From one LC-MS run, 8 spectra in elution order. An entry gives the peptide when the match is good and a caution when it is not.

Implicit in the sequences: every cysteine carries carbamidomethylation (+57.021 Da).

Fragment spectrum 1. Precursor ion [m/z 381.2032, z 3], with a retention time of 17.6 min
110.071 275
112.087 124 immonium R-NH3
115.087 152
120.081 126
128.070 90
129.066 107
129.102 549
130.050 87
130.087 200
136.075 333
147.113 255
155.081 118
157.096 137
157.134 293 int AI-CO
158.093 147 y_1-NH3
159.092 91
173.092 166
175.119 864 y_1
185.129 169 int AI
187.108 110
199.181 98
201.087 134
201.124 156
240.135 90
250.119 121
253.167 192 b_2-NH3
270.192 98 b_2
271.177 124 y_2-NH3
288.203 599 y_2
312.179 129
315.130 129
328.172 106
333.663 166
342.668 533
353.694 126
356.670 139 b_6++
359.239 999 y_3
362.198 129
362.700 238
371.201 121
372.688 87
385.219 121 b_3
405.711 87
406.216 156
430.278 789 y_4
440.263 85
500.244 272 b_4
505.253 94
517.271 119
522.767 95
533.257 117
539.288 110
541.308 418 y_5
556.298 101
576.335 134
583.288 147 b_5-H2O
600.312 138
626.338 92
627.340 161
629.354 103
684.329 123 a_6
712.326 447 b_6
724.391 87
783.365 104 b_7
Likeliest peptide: LRDDTE(-18.01)AAIR
Assignment confidence: low, 60%
Other contenders: LRDDT(-18.01)EAAIR (very low, 30%)

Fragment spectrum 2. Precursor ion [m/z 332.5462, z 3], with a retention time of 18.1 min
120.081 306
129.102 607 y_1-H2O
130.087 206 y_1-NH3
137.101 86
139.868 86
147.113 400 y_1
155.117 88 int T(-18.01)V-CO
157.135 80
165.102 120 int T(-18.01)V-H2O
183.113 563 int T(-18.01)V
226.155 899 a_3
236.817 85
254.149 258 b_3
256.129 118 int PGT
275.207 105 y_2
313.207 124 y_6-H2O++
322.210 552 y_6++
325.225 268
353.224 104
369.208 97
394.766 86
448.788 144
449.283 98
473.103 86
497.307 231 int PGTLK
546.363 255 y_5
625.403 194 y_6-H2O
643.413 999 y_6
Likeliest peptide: VAT(-18.01)VPGTLKK
Assignment confidence: high, 85%
Other contenders: none of these (very low, 15%)
Calculated monoisotopic mass: 994.6175 Da; Intensity explained: 79%; Bond coverage: 5 of 9; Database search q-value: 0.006; From protein: Large ribosomal subunit protein uL30 (Rpl7, P14148); Residues: 11-20; Stretches of unproven order: V1-T3, G6-L8

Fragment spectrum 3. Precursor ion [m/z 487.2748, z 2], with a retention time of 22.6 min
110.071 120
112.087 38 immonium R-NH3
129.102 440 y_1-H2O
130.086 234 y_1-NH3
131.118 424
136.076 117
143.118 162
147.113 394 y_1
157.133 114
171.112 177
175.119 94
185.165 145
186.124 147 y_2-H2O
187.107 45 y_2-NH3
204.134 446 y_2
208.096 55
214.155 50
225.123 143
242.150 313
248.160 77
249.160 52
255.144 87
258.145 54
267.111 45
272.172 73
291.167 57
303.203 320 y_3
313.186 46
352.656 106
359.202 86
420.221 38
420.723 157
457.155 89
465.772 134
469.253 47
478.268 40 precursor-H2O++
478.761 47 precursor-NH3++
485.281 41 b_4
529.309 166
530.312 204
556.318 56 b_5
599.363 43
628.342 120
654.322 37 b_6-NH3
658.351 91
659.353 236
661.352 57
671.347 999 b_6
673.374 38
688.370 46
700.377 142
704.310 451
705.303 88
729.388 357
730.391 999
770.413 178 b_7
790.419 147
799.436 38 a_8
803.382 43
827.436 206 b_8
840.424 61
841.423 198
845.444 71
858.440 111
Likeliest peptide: (+43.01)-TRLAADVGK
Assignment confidence: moderate, 70%
Other contenders: none of these (very low, 30%)

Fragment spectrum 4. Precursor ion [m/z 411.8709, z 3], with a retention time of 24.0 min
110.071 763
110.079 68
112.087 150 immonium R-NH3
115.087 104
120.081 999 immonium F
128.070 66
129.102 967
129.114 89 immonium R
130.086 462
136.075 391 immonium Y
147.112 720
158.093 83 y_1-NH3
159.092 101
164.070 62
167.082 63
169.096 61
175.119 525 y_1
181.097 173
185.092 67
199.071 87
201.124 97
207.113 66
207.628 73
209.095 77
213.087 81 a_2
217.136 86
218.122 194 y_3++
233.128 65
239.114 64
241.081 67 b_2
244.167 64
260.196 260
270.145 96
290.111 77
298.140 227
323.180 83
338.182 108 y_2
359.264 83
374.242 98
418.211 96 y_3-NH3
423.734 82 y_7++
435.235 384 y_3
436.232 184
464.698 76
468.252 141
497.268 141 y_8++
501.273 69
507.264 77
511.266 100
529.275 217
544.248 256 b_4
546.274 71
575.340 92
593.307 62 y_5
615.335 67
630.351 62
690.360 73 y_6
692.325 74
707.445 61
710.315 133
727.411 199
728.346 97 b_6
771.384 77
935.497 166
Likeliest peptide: (-18.01)-EEFRPSAPYR
Assignment confidence: moderate, 70%
Other contenders: none of these (very low, 30%)

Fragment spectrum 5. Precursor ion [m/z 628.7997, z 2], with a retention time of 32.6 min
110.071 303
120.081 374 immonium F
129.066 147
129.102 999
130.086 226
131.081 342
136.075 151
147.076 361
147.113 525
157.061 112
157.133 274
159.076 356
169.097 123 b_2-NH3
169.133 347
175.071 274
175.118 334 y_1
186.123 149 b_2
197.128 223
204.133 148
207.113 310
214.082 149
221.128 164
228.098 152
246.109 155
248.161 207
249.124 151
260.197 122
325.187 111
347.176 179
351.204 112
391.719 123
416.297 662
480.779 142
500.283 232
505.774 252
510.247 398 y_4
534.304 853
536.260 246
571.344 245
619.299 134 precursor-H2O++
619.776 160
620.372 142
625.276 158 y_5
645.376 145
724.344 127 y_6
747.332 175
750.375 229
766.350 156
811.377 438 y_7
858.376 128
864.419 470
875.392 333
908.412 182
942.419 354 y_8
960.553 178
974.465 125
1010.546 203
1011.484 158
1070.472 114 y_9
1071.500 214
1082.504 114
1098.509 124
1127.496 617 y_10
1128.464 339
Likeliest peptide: KGQMSVDGFMR at M+1
Assignment confidence: very high, 99%
Calculated monoisotopic mass: 1254.5849 Da; Intensity explained: 20%; Bond coverage: 8 of 10; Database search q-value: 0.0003; Stretches of unproven order: G8-M10

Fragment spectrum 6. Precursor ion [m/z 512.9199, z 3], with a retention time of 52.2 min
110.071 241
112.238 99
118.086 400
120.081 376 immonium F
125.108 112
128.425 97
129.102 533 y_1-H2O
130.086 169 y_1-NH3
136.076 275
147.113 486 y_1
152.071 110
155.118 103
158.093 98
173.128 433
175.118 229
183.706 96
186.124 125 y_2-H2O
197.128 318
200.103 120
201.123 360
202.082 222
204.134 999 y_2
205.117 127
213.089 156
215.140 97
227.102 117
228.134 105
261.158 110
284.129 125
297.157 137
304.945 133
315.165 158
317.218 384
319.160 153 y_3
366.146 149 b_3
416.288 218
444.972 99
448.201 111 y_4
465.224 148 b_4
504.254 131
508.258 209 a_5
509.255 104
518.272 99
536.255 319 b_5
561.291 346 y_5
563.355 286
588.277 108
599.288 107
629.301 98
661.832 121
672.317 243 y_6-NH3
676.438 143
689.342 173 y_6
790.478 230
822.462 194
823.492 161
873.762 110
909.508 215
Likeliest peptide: FAM(+15.99)VAPDVQIEDGK at M+1
Assignment confidence: very high, 99%
Calculated monoisotopic mass: 1534.7337 Da; Intensity explained: 38%; Bond coverage: 9 of 13; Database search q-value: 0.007; Stretches of unproven order: F1-M3, P6-V8

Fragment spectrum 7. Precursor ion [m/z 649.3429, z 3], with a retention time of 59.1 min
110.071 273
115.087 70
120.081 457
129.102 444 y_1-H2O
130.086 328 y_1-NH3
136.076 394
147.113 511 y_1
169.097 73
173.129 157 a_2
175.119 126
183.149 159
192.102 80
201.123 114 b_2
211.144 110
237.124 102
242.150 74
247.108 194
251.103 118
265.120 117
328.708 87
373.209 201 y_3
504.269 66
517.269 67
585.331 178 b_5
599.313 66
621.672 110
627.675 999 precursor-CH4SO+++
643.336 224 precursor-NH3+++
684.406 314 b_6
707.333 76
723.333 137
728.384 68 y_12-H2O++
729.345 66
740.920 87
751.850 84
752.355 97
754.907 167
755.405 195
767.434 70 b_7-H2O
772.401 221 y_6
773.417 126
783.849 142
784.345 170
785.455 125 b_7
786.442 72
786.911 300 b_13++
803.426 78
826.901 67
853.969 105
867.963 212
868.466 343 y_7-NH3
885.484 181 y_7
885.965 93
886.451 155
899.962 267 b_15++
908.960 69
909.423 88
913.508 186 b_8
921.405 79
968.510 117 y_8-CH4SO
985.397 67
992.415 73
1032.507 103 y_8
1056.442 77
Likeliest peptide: SIRDLVTQM(+15.99)INREPEK at M+1
Assignment confidence: very high, 99%
Calculated monoisotopic mass: 1944.0099 Da; Intensity explained: 51%; Bond coverage: 9 of 15; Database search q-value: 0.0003; From protein: Phosphoinositide 3-kinase regulatory subunit 4 (Pik3r4, Q8VD65); Residues: 285-300; Stretches of unproven order: S1-I2, R3-L5, N11-E13, P14-E15

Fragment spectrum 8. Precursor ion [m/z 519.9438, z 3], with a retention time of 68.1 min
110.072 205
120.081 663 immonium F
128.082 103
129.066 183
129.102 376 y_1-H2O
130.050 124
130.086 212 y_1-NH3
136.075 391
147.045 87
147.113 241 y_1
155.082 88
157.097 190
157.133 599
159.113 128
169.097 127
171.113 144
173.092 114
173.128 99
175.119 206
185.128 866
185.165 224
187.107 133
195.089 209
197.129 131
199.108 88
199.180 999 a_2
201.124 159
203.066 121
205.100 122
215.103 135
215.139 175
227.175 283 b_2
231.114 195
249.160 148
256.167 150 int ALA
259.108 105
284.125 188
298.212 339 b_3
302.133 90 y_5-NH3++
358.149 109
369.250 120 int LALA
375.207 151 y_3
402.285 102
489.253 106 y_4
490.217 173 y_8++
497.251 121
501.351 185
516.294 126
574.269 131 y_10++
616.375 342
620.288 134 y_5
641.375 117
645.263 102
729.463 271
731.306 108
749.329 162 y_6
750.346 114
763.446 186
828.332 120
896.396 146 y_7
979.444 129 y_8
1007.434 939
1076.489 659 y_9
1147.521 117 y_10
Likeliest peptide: ILALAPT(-18.01)FEMNPMK
Assignment confidence: high, 90%
Calculated monoisotopic mass: 1556.8095 Da; Intensity explained: 38%; Bond coverage: 11 of 13; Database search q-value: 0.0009; Stretches of unproven order: P12-M13

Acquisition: The study's record names Homo sapiens and Mus musculus. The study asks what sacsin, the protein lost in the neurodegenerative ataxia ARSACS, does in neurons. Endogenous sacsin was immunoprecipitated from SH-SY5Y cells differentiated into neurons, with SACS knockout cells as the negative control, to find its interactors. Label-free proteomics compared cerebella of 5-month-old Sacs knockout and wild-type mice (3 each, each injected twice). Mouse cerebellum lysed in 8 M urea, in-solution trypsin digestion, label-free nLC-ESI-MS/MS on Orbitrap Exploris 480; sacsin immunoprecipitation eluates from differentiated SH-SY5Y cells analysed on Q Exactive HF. Digest: trypsin. Which fragmentation method? HCD.